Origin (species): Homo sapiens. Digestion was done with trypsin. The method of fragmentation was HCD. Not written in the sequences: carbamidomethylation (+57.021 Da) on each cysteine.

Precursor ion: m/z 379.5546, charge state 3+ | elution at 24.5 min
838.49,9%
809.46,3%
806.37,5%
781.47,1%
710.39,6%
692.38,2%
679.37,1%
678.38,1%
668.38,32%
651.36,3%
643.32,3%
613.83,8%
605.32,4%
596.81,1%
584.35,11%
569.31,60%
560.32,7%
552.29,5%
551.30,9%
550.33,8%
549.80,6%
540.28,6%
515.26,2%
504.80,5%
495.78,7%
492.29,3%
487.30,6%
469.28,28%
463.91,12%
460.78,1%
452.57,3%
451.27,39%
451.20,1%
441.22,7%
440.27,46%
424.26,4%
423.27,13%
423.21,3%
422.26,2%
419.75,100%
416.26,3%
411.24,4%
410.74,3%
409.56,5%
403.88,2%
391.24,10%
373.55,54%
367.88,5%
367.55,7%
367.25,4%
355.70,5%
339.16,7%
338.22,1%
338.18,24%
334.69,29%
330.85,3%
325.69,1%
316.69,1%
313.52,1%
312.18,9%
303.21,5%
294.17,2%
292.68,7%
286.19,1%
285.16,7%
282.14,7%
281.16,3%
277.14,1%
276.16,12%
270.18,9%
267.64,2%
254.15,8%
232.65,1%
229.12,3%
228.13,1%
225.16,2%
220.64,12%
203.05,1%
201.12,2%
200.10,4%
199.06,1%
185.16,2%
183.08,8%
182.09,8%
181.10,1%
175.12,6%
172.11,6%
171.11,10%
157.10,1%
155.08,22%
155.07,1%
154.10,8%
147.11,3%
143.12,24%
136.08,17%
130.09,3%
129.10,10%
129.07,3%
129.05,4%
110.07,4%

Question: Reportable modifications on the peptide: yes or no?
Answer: None.

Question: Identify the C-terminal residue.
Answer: Lysine, symbol K.

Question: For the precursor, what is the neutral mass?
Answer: By the relation M = (m/z − 1.00728) × 3, M is 1135.642 Da.

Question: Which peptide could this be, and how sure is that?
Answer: QAVGLVEHRK 99%

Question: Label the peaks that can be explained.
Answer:
y1	147.11
y2	303.21
y3	440.27
y3++	220.64
y4	569.31
y4++	285.16
y5	668.38
y5++	334.69
y6	781.47
y6++	391.24
y7	838.49
y7++	419.75
y9++	504.80
b2	200.10
b9++	495.78
y1-H2O	129.10
y1-NH3	130.09
y2-NH3	286.19
y3-H2O	422.26
y4-H2O	551.30
y4-NH3	552.29
y4-H2O++	276.16
y5-NH3	651.36
y5-H2O++	325.69
y7-H2O++	410.74
y7-NH3++	411.24
b2-H2O	182.09
b2-NH3	183.08
b3-H2O	281.16
b3-NH3	282.14
b4-H2O	338.18
b5-H2O	451.27
b6-H2O	550.33
b7-H2O	679.37
a2	172.11
p-H2O+++	373.55
internal AV-CO	143.12
internal VG	157.10
internal AV	171.11
internal VE-CO	201.12
internal AVG	228.13
internal VE	229.12
internal VGL	270.18
internal HR	294.17
internal EHR	423.21
imm. H	110.07